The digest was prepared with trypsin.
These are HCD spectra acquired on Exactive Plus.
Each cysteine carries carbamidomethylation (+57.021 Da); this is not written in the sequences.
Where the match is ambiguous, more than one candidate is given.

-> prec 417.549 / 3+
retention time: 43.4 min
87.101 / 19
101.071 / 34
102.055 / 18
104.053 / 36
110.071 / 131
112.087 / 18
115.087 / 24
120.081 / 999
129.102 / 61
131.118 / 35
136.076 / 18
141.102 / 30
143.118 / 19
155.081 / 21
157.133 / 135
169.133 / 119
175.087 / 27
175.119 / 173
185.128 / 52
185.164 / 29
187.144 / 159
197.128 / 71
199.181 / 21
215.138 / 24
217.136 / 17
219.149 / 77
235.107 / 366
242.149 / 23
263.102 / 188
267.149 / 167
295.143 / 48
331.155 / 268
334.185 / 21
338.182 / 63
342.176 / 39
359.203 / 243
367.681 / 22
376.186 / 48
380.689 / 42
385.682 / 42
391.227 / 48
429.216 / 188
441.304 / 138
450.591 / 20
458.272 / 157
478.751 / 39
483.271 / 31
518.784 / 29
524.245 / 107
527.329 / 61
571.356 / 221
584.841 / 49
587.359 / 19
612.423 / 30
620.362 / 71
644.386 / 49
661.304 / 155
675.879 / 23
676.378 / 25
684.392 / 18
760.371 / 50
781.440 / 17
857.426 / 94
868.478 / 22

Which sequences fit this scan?
FFVPVHGEYR - very high

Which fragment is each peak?
175.119 -> y_1; 338.182 -> y_2; 524.245 -> y_4; 661.304 -> y_5; 331.155 -> y_5²⁺; 760.371 -> y_6; 380.689 -> y_6²⁺; 857.426 -> y_7; 429.216 -> y_7²⁺; 478.751 -> y_8²⁺; 295.143 -> b_2; 267.149 -> a_2; 169.133 -> int(VP-CO); 197.128 -> int(VP); 334.185 -> int(PVH); 102.055 -> imm E; 110.071 -> imm H; 112.087 -> imm R-NH3; 120.081 -> imm F; 136.076 -> imm Y
Probably mixed in: DFLVPSR (2+), giving 263.102 -> b_2; 359.203 -> y_3; 376.186 -> b_3; 458.272 -> y_4; 571.356 -> y_5